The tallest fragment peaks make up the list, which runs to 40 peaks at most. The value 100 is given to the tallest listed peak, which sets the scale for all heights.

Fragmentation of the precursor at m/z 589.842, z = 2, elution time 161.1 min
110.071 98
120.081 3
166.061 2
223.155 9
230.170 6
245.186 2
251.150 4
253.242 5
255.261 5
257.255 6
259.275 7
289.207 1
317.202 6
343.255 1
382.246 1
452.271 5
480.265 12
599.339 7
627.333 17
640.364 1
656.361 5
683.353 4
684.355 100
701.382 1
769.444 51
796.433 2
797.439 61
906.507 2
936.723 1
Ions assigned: y(2) (245.186), y(3) (382.246), b(1) (317.202), b(2) (480.265), b(3) (627.333), b(4) (684.355), b(5) (797.439), a(1) (289.207), a(2) (452.271), a(3) (599.339), a(4) (656.361), a(5) (769.444), int(LH-CO) (223.155), int(LH) (251.150), imm(H) (110.071), imm(F) (120.081), whole tag (230.170)
Candidate: [+229.1629]-SYFGLHII, 0.99
PTMs: a TMT 6/10/11-plex tag on the N-terminus
Theoretical neutral mass: 1177.6698 Da
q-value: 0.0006
Stretches of unproven order: none

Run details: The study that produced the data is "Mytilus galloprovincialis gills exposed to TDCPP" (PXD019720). Derived from Mytilus galloprovincialis. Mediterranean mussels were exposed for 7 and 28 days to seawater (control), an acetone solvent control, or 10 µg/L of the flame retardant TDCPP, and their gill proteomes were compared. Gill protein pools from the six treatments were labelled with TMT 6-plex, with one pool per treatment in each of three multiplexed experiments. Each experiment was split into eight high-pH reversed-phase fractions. Sample details: run type: fraction series; material: gills; mixed conditions: control, solvent control (acetone) and TDCPP 10 µg/L at 7 and 28 days; extract: high pH reversed-phase peptide fraction; fraction: fraction 7. Digestion of the proteins employed trypsin. These spectra were measured on LTQ Orbitrap Elite.